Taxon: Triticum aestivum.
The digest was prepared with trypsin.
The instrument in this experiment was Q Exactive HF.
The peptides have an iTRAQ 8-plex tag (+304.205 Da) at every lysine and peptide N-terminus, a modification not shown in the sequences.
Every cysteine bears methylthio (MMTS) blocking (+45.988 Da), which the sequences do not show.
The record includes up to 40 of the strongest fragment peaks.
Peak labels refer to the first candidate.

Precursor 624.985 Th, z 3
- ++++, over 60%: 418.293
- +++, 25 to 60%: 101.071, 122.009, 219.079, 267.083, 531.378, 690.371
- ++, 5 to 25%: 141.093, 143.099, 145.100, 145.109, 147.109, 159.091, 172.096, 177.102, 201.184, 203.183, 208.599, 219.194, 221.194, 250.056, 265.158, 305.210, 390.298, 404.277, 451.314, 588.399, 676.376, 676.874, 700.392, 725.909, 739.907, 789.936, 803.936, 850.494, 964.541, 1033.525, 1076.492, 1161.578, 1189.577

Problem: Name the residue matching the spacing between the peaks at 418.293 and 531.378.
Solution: The spacing comes out at 113.085. That corresponds to leucine or isoleucine (L/I), residue mass 113.084.

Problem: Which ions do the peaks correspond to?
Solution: y2+ +CV at 267.083 | b1+ +I at 418.293 | b2+ +I at 531.378 | b3+ +G at 588.399 | b5+ +FD at 850.494 | b6+ +N at 964.541 | b9++ +MRQ at 690.371 | b10++ +V at 739.907 | b11++ +Q at 803.936 | a1+ at 390.298 | immonium Q at 101.071 | intact tag at 305.210

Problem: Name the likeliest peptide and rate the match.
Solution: IIGFDNMRQVQCV
Certainty: 0.99

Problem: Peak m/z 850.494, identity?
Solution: The peak at m/z 850.494 belongs to b5+, i.e. the first 5 residues (IIGFD), charge 1+.

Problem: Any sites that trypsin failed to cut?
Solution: 1, on the C-terminal side of R8.

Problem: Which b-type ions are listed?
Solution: b1, b2, b3, b5, b6, b9, b10 and b11.

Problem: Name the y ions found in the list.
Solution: y2.